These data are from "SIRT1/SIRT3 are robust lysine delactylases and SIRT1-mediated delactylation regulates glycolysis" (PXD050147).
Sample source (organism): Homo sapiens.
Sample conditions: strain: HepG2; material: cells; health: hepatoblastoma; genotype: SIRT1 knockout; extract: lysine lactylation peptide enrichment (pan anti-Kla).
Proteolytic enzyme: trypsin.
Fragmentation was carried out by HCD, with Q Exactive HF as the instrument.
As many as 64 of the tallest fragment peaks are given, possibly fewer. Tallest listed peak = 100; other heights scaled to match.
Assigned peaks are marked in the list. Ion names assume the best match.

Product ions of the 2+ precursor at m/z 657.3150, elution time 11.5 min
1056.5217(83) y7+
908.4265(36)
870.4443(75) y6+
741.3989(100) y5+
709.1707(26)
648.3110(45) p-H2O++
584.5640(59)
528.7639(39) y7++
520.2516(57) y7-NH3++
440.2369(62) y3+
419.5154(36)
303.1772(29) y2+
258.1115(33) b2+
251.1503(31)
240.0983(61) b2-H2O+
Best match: EQWETK(+72.02)HQR [0.85]; something unlisted [0.15]
Mass error: -0.4 ppm
Cleavages seen: 5 of 8
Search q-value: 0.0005
Organism: Homo sapiens